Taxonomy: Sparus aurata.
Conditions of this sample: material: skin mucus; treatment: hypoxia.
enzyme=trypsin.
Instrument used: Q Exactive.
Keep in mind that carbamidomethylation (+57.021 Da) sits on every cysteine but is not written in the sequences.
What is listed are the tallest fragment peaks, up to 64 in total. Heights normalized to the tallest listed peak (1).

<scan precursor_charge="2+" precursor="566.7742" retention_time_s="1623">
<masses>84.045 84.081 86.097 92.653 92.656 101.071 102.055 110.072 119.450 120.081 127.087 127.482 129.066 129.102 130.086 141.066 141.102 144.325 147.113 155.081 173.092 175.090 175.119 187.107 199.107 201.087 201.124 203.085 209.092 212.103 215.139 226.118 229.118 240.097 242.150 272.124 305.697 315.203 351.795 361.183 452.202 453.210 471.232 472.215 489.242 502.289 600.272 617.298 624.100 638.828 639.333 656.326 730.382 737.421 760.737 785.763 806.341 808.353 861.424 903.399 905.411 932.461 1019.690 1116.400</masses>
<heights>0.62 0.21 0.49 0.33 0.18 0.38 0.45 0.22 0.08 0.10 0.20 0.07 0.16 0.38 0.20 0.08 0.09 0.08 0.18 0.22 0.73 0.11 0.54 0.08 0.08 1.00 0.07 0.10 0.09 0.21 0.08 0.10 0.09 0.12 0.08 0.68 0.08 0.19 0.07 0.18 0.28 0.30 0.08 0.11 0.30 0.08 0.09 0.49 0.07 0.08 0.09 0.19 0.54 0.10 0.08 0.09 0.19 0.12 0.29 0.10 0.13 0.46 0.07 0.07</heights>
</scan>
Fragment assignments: immonium E-H2O at 84.05; immonium L/I at 86.10; immonium Q at 101.07; immonium E at 102.06; a2 at 173.09; int(AM-CO) at 175.09; y1 at 175.12; b2 at 201.09; int(AM) at 203.09; int(LQ) at 242.15; b3 at 272.12; y3 at 361.18; y4-H2O at 471.23; y4-NH3 at 472.22; y4 at 489.24; y5-NH3 at 600.27; y5 at 617.30; y6 at 730.38; y7 at 861.42; y8 at 932.46
Candidate peptides:
- AEAMLQQADR - secure
PTMs: none | Theoretical neutral mass: 1131.5343 Da | Cleavages seen: 7 of 9 | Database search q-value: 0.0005 | Protein's organism: Sparus aurata | Neutral mass: 1131.534 Da | Order not shown by the fragments: A1-E2, A8-D9